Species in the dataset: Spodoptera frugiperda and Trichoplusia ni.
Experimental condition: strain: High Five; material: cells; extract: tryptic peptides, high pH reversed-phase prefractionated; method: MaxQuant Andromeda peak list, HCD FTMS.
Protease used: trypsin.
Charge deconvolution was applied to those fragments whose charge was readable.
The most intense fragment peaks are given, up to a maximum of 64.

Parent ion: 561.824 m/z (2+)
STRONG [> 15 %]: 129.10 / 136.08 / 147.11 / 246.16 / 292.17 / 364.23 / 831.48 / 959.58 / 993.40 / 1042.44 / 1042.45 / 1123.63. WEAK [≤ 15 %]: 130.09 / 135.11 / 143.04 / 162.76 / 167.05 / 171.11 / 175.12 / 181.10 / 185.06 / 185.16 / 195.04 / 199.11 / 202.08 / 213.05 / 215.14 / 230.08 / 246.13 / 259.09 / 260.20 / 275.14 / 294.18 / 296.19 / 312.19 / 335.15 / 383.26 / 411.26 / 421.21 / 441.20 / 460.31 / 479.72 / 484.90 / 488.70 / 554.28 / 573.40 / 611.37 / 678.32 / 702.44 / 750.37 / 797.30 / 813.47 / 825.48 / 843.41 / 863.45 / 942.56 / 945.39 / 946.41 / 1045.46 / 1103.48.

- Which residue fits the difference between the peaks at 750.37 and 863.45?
  Observed difference: 113.08. Matching residue: leucine or isoleucine (L/I). Residue mass: 113.08.

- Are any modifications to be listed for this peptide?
  No.

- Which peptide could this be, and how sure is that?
  YKEEISILK
Chance of being right: 0.99
Other contenders: nothing close

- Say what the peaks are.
  y1-H2O 129.10, y1-NH3 130.09, imm Y 136.08, y1 147.11, y2 260.20, b2-NH3 275.14, b2 292.17, b3 421.21, y4 460.31, y5 573.40, y6 702.44, b6 750.37, y7-H2O 813.47, y7 831.48, b7 863.45, y8-NH3 942.56, y8 959.58